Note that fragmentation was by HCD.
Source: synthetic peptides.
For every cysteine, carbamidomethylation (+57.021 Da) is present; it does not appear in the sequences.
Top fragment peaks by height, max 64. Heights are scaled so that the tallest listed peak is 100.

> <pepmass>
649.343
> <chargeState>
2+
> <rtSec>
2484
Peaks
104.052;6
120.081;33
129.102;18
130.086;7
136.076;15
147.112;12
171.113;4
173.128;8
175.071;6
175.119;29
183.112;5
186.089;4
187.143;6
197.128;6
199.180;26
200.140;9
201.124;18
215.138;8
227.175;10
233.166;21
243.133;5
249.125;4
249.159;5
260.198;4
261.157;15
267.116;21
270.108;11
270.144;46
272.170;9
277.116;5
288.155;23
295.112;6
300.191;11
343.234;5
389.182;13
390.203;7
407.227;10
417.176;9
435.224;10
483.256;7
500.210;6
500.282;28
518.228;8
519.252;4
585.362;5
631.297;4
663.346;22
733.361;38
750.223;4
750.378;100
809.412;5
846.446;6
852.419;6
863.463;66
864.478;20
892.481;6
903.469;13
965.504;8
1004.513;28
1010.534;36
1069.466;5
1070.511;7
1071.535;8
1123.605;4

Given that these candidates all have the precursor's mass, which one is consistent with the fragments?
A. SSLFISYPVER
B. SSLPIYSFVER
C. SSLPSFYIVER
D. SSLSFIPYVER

A, peptide SSLFISYPVER. Matched b and y fragment ions: 10 for A, 5 for B, 5 for C and 6 for D.

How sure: confident
Annotation: 120.08 -> Imm-F, 136.08 -> Imm-Y, 173.13 -> internal SL-CO, 175.07 -> b2+, 175.12 -> y1+, 183.11 -> internal SL-H2O, 197.13 -> internal PV, 201.12 -> internal SL, 233.17 -> internal LF-CO, 261.16 -> internal LF, 270.14 -> b3-H2O+, 288.16 -> b3+, 407.23 -> a4+, 435.22 -> b4+, 483.26 -> y4-NH3+, 500.28 -> y4+, 663.35 -> y5+, 750.38 -> y6+, 863.46 -> y7+, 1010.53 -> y8+, 1123.61 -> y9+